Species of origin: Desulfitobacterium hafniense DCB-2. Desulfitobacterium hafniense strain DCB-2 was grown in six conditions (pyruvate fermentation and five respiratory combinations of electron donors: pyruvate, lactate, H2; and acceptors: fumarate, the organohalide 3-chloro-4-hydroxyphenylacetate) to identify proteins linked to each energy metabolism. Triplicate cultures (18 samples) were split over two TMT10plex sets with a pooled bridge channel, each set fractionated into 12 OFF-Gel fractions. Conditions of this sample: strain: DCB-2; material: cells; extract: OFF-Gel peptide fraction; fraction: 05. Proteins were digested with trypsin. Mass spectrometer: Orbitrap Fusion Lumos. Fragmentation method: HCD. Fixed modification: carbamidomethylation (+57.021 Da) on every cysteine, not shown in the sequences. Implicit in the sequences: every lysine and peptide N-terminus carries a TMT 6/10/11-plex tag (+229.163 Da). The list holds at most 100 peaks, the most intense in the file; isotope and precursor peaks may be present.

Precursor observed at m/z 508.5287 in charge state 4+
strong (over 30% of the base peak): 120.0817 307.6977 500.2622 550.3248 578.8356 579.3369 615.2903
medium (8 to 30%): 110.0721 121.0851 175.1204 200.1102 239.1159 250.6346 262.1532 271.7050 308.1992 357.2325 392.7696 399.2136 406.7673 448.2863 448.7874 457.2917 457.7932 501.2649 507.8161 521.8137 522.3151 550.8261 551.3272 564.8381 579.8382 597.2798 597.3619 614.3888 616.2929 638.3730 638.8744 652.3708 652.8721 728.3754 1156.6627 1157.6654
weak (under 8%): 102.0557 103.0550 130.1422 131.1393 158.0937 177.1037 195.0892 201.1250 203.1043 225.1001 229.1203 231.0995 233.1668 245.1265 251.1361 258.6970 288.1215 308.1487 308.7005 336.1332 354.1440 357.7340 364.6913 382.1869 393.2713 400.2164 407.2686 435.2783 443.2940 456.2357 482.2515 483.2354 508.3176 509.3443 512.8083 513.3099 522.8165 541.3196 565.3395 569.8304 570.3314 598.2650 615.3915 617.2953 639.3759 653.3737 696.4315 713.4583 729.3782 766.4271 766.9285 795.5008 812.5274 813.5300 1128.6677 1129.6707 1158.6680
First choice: RLDVVTEGGFIDTHSR 99%
Modified residues: only the fixed ones; Calculated monoisotopic mass: 2030.0748 Da; Intensity explained: 89%; Taxon: Desulfitobacterium hafniense; Neutral mass: 2030.086 Da; Stretches of unproven order: R1-D3
Assignments: 120.0817 is imm F; 578.8356 is b9^2; 615.2903 is y5; 579.3369 is b9^2 isotope; 307.6977 is b3^2; 500.2622 is y4; 550.3248 is b8^2; 550.8261 is b8^2 isotope; 262.1532 is y2; 521.8137 is b7^2; 616.2929 is y5 isotope; 399.2136 is y3; 579.8382 is b9^2 2nd isotope; 1156.6627 is b9; 457.2917 is b6^2; 308.1992 is b3^2 isotope; 448.2863 is b6-H2O^2; 406.7673 is b5^2; 175.1204 is y1; 110.0721 is imm H; 200.1102 is y3^2; 728.3754 is y6; 522.3151 is b7^2 isotope; 1157.6654 is b9 isotope; 501.2649 is y4 isotope; 250.6346 is y4^2; 357.2325 is b4^2; 121.0851 is imm F isotope; 551.3272 is b8^2 2nd isotope; 239.1159 is int TH; 652.3708 is b10^2; 614.3888 is b3; 457.7932 is b6^2 isotope; 597.2798 is y5-H2O; 448.7874 is b6-H2O^2 isotope; 597.3619 is b3-NH3; 652.8721 is b10^2 isotope; 407.2686 is b5^2 isotope; 729.3782 is y6 isotope; 696.4315 is b4-NH3; 382.1869 is y3-NH3; 812.5274 is b5; 598.2650 is y5-NH3; 1128.6677 is a9; 713.4583 is b4; 308.1487 is y5^2; 522.8165 is b7^2 2nd isotope; 512.8083 is b7-H2O^2; 354.1440 is int DTH; 231.0995 is int TE; 1158.6680 is b9 2nd isotope; 569.8304 is b9-H2O^2; 795.5008 is b5-NH3; 617.2953 is y5 2nd isotope; 357.7340 is b4^2 isotope; 483.2354 is y4-NH3; 225.1001 is int HS; 400.2164 is y3 isotope; 653.3737 is b10^2 2nd isotope; 1129.6707 is a9 isotope; 482.2515 is y4-H2O; 203.1043 is int TE-CO; 288.1215 is int TEG; 102.0557 is imm E; 570.3314 is b9-H2O^2 isotope; 766.4271 is b12^2; 336.1332 is int DTH-H2O; 364.6913 is y6^2; 229.1203 is int LD; 615.3915 is b3 isotope; 251.1361 is y4^2 isotope; 513.3099 is b7-H2O^2 isotope; 541.3196 is b8-H2O^2; 813.5300 is b5 isotope; 131.1393 is tag reporter; 201.1250 is int VT; 130.1422 is tag reporter; 245.1265 is y2-NH3; 158.0937 is y1-NH3; 766.9285 is b12^2 isotope; 308.7005 is b3^2 2nd isotope